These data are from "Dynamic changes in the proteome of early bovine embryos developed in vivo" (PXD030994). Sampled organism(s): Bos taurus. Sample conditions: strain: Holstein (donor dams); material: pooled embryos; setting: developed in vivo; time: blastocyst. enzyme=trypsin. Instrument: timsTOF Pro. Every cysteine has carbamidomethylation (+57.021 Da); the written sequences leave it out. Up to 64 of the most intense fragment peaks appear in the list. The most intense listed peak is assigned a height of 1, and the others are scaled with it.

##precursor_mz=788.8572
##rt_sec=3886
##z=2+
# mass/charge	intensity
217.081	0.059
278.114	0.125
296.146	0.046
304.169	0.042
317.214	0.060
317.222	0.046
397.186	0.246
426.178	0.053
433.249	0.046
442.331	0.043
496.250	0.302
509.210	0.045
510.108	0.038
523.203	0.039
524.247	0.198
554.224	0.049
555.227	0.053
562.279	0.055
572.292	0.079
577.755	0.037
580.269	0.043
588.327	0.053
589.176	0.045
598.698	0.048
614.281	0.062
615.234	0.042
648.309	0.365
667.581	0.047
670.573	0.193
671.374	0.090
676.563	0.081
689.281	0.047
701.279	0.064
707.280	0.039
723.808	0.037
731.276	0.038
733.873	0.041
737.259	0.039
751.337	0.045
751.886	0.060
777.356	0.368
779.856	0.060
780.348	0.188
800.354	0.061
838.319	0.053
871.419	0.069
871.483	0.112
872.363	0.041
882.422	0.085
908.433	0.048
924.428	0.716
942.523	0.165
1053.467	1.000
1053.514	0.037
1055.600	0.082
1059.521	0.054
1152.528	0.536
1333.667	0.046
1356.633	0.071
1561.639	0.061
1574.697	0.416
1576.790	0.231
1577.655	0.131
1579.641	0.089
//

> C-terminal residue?
Residue: lysine (K).

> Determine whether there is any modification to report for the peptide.
No, nothing to report.

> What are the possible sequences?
{"GYGFVEFESEDVAK": "almost certain"}

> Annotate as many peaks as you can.
internal ES: 217.08
b3: 278.11
y3: 317.22
a5: 496.25
b5: 524.25
y6: 648.31
y13-H2O^2: 751.34
y7: 777.36
precursor-H2O^2: 779.86
precursor-NH3^2: 780.35
b7: 800.35
y8: 924.43
y9: 1053.47
y10: 1152.53
y12: 1356.63